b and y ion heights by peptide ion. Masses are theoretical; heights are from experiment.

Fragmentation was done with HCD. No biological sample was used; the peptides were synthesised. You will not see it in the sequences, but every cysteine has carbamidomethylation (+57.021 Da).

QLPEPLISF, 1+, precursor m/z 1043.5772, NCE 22
242.150 2 b2; 468.245 6 b4; 576.339 51 y5; 678.382 11 b6; 791.466 39 b7; 802.435 100 y7;
878.498 12 b8; 915.519 2 y8

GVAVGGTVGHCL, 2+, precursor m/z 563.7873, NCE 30
132.102 5 y1; 157.097 33 b2; 228.134 84 b3; 292.133 5 y2; 327.203 9 b4; 384.224 2 b5;
429.191 10 y3; 441.246 12 b6; 450.224 3 y9^2; 485.742 2 y10^2; 486.213 21 y4; 542.293 2 b7;
585.281 11 y5; 686.329 7 y6; 743.350 18 y7; 800.372 100 y8; 899.440 24 y9; 970.477 16 y10

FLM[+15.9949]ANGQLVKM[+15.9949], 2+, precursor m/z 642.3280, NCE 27
166.053 100 y1; 261.160 29 b2; 294.148 87 y2; 393.217 16 y3; 408.195 32 b3; 479.232 6 b4;
506.301 11 y4; 512.252 26 y9^2; 568.794 17 y10^2; 593.275 12 b5; 650.297 6 b6; 691.381 24 y6;
778.355 5 b7; 805.424 26 y7; 876.461 58 y8; 891.439 9 b8; 990.508 17 b9; 1023.496 53 y9

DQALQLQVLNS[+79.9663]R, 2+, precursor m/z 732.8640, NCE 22
175.119 8 y1; 244.093 39 b2; 315.130 100 b3; 342.117 11 y2; 428.214 57 b4; 456.160 27 y3;
556.273 24 b5; 569.244 47 y4; 575.803 13 y9^2; 611.321 24 y10^2; 668.313 51 y5; 669.357 44 b6;
675.350 23 y11^2; 796.371 25 y6; 797.415 23 b7; 896.484 29 b8; 909.455 80 y7; 1009.568 26 b9;
1037.514 54 y8; 1150.598 30 y9; 1221.635 31 y10

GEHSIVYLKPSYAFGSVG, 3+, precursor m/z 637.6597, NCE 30
175.108 70 y2; 187.071 2 b2; 262.140 6 y3; 312.161 2 b6^2; 319.161 5 y4; 324.130 37 b3;
393.693 2 b7^2; 411.162 41 b4; 450.235 2 b8^2; 466.230 4 y5; 514.282 2 b9^2; 524.246 43 b5;
606.325 7 b11^2; 623.315 86 b6; 687.856 22 b12^2; 694.366 10 y13^2; 723.375 100 b13^2; 786.378 52 b7;
796.909 13 b14^2; 825.420 19 b15^2; 868.936 15 b16^2; 899.462 74 b8; 1027.557 10 b9